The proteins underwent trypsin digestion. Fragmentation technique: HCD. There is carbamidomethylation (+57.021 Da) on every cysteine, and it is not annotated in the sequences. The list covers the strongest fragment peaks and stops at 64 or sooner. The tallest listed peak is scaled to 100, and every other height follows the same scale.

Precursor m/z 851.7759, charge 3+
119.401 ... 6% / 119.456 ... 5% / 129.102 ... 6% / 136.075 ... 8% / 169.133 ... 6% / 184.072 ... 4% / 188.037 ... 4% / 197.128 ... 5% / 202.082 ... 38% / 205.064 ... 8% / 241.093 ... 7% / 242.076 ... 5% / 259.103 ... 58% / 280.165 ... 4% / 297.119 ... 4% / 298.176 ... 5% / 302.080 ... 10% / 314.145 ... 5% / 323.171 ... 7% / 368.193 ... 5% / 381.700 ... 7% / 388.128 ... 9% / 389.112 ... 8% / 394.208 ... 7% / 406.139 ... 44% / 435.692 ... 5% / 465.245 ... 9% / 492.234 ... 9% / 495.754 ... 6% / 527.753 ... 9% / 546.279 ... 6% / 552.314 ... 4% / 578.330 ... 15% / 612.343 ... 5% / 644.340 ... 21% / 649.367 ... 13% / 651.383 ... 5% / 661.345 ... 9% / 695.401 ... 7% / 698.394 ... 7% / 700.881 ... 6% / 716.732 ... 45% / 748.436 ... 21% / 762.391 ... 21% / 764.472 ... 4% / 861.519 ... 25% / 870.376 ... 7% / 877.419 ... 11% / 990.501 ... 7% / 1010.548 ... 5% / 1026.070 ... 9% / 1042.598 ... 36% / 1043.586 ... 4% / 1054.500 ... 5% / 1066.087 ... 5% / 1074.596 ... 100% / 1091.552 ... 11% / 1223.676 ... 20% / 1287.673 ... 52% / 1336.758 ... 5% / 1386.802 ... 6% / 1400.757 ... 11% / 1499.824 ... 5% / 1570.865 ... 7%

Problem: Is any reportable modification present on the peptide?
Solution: Yes. Mods: oxidation on M4 and oxidation on M22.

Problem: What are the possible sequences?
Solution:
- NSGM[Oxidation]PPGAAAIAVLPVTLDTPM[Oxidation]NRK (almost certain, 99%)

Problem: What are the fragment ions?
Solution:
- y(1)-H2O, 129.102
- internal PV-CO, 169.133
- b(2)-H2O, 184.072
- internal PV, 197.128
- b(2), 202.082
- internal GM[Oxidation], 205.064
- b(3)-H2O, 241.093
- b(3)-NH3, 242.076
- b(3), 259.103
- internal PVT-H2O, 280.165
- internal PVT, 298.176
- internal PPGA, 323.171
- internal PGAAA, 368.193
- y(6)²⁺, 381.700
- b(4)-H2O, 388.128
- b(4)-NH3, 389.112
- internal PPGAA, 394.208
- b(4), 406.139
- internal PPGAAA, 465.245
- y(8)²⁺, 495.754
- y(9)²⁺, 546.279
- y(11)-CH4SO²⁺, 612.343
- y(11)²⁺, 644.340
- y(5), 661.345
- y(6)-CH4SO, 698.394
- y(12)²⁺, 700.881
- y(6), 762.391
- b(10), 870.376
- y(7), 877.419
- y(8), 990.501
- y(20)²⁺, 1026.070
- y(21)-CH4SO²⁺, 1042.598
- b(12), 1054.500
- y(21)-NH3²⁺, 1066.087
- y(21)²⁺, 1074.596
- y(9), 1091.552
- y(11)-CH4SO, 1223.676
- y(11), 1287.673
- y(12)-CH4SO, 1336.758
- y(12), 1400.757
- y(13), 1499.824
- y(14), 1570.865

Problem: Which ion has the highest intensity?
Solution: The peak at m/z 1074.596 is y(21)²⁺: the last 21 residues (PPGAAAIAVLPVTLDTPMNRK), charge 2+.

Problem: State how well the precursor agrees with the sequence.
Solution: Calculated m/z 851.7770 implies an error of -1.3 ppm.